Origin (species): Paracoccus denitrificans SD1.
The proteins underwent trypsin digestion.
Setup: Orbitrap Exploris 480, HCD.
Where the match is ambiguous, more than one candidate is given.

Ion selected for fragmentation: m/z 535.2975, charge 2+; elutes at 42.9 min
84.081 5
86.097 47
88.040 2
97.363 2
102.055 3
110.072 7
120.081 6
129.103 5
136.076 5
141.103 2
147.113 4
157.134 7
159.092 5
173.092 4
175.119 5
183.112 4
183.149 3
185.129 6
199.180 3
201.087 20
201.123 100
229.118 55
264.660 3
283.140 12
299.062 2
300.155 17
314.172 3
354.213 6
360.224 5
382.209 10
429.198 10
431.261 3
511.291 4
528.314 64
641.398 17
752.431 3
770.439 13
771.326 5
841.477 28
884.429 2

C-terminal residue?
It is lysine (K).

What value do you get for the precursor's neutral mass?
It is 1068.580 Da, since (m/z − 1.00728) × 2 gives that value.

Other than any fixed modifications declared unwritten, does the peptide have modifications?
None to report.

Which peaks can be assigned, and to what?
  147.113 y1 +K
  360.224 y3 +NV
  431.261 y4 +A
  528.314 y5 +P
  264.660 y5++
  641.398 y6 +I
  770.439 y7 +E
  841.477 y8 +A
  229.118 b2 +DL
  300.155 b3 +A
  429.198 b4 +E
  129.103 y1-H2O
  511.291 y5-NH3
  752.431 y7-H2O
  88.040 a1
  201.123 a2
  157.134 internal LA-CO
  173.092 internal AE-CO
  185.129 internal LA
  201.087 internal AE
  283.140 internal PAN
  314.172 internal LAE
  382.209 internal PANV
  84.081 immonium K-NH3
  86.097 immonium L/I
  102.055 immonium E

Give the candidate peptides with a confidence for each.
DLAEIPANVK, 0.99